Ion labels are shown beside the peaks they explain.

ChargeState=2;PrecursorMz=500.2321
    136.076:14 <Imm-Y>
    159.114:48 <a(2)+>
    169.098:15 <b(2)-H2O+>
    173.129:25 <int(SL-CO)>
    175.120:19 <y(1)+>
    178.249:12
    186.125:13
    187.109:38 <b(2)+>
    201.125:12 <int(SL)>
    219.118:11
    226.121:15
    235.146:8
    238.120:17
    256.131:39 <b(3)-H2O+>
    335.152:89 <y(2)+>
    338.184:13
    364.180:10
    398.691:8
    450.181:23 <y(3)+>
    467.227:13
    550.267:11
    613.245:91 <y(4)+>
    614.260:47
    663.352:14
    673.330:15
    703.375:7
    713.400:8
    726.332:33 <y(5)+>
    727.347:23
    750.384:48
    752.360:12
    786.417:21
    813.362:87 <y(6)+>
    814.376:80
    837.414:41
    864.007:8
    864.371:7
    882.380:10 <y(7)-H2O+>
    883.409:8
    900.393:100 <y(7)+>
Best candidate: VSSLYDC(cam)R (0.99)
Formula: C41H66N12O15S
Bonds covered: 7 of 7
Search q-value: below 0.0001
From protein: WD_REPEATS_REGION domain-containing protein (CELE_F46C5.9, G5EFD7)

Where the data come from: The sample was taken from Caenorhabditis elegans. Recorded for this sample: material: whole body; genotype: wild type; treatment: Pseudomonas lurida MYb11; time: 12 h post L4 (young adult); medium: peptone-free medium plates. Digested with trypsin. Instrument = Orbitrap Fusion Lumos; fragmentation = HCD.